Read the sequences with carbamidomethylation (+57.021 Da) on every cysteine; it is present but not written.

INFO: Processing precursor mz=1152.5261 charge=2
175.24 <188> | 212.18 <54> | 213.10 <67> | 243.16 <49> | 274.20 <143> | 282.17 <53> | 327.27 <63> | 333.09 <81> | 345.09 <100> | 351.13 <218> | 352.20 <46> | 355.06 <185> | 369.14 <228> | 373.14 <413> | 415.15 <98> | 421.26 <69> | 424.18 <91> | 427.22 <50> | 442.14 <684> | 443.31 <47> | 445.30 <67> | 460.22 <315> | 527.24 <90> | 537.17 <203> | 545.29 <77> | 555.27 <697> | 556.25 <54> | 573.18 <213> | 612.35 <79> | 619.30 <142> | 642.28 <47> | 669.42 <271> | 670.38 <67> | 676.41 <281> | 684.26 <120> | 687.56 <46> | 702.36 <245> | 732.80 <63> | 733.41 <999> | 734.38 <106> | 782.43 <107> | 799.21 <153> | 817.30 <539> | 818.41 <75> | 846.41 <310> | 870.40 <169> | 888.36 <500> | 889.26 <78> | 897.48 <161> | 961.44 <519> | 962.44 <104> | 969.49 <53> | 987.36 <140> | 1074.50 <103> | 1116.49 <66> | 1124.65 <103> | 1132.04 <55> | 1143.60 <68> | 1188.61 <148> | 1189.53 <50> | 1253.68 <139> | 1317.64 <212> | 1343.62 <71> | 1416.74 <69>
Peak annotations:
175.24: y(1)
274.20: y(2)
421.26: y(3)
619.30: y(5)
676.41: y(6)
733.41: y(7)
846.41: y(8)
961.44: y(9)
1074.50: y(10)
1188.61: y(11)
1317.64: y(12)
1416.74: y(13)
213.10: b(2)
373.14: b(3)
460.22: b(4)
573.18: b(5)
702.36: b(6)
817.30: b(7)
888.36: b(8)
987.36: b(9)
1116.49: b(10)
1343.62: b(12)
355.06: b(3)-H2O
442.14: b(4)-H2O
555.27: b(5)-H2O
684.26: b(6)-H2O
799.21: b(7)-H2O
870.40: b(8)-H2O
969.49: b(9)-H2O
345.09: a(3)
545.29: a(5)
1143.60: prec-H2O++
443.31: b(4)-H2O M+1
734.38: y(7) M+1
818.41: b(7) M+1
889.26: b(8) M+1
962.44: y(9) M+1
1189.53: y(11) M+1
Best hit: [+26.0157]-EGCSLEDAVENIDIGGPTM[+15.9949]VR
Confidence in the match: 90%
Theoretical neutral mass: 2303.0410 Da
Mass error: -1.4 ppm
Share of listed intensity explained: 77%
Cleavages seen: 18 of 20
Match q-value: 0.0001
Stretches of unproven order: E1-G2, P17-T18

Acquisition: Cleaved with trypsin. The instrument in this experiment was Orbitrap Fusion Lumos. Low-resolution MS/MS; allow 0.5 m/z on fragment masses.